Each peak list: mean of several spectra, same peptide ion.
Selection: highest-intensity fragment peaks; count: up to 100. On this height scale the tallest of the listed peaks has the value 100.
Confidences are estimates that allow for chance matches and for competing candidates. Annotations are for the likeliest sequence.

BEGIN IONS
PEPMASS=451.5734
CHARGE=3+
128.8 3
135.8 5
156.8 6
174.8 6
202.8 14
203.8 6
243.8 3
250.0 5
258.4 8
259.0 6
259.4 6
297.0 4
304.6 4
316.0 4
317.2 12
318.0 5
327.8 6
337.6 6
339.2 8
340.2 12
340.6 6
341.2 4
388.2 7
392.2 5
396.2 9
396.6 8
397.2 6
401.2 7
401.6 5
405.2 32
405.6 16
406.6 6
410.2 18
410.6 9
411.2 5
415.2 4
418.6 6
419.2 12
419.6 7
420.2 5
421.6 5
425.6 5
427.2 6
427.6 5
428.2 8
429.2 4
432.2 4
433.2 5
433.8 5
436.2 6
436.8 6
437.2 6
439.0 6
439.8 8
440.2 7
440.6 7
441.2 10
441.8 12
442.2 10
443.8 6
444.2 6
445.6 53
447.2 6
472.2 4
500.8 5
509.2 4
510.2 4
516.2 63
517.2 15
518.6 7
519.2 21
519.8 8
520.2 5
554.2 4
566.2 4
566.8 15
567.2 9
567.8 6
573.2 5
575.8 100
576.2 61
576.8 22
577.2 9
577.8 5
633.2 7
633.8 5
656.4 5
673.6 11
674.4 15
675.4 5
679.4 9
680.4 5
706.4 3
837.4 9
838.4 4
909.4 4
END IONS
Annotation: y3 +LGK (317.2) | y5 +AQ (516.2) | y6 +Y (679.4) | y6²⁺ (340.2) | y8 +ET (909.4) | y10²⁺ +LK (576.2) | b4 (444.2) | b5 +E (573.2) | b6 +T (674.4) | b7 +Y (837.4) | b7²⁺ (419.2) | b7-H2O²⁺ (410.2) | y9²⁺ or b9²⁺ (519.2) | y5 13C (517.2) | b6 13C (675.4) | y6 13C (680.4) | b7 13C (838.4)
Plausible peptides:
* SDLKETYAQLGK [99%]
Elemental formula: C59H97N15O21; Calculated monoisotopic mass: 1351.6983 Da; Cleavages seen: 6 of 11

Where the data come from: The sample derives from Danio rerio. Fragmentation mode: CID. Low-resolution MS/MS; allow 0.5 m/z on fragment masses.